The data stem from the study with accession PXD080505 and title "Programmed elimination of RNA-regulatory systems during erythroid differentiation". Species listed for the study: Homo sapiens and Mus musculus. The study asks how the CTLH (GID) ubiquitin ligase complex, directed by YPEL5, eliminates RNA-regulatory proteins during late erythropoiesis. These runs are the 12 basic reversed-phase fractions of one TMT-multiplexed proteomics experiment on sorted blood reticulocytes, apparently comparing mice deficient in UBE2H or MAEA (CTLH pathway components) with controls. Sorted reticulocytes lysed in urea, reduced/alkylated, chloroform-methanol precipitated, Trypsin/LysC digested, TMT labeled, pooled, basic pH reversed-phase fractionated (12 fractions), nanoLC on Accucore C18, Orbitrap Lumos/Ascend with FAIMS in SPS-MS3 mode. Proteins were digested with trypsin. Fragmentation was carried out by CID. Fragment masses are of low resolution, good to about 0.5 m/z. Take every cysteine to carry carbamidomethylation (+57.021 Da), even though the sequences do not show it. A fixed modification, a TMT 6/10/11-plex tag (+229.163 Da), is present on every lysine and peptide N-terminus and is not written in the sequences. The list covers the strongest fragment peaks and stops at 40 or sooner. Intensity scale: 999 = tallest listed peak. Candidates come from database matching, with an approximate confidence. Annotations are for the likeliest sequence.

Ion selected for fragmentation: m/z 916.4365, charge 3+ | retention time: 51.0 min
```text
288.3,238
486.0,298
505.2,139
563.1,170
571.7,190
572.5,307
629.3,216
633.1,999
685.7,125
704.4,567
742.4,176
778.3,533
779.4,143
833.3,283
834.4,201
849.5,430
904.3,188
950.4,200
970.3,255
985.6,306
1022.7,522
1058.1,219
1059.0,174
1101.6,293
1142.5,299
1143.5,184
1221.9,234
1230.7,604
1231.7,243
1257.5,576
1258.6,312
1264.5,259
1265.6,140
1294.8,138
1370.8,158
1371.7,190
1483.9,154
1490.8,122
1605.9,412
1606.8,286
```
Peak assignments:
288.3: y2
633.1: y5
704.4: y6
833.3: y7
970.3: y8
486.0: y8^2+
1142.5: y10
571.7: y10^2+
1257.5: y11
629.3: y11^2+
685.7: y12^2+
742.4: y13^2+
985.6: y18^2+
505.2: b2
778.3: b5
849.5: b6
950.4: b7
1264.5: b10
1490.8: b12
1605.9: b13
1022.7: b17^2+
1058.1: b18^2+
1101.6: b19^2+
1230.7: b21^2+
1221.9: b21-18^2+ or b21-17^2+
779.4: b5 isotope
1143.5: y10 isotope
1258.6: y11 isotope
1265.6: b10 isotope
1606.8: b13 isotope
Proposed peptide: FQSADATGQELLDGN[+0.9840]HEASEEIR
Confidence: highly likely, 95%
PTMs: deamidation on N15
Calculated monoisotopic mass: 2746.2885 Da
Explained intensity: 83%
Backbone bonds with an ion: 14 of 22
From protein: Spectrin alpha chain, erythrocytic 1 (Spta1, P08032)
Position in protein: 424-446
Neutral mass: 2746.288 Da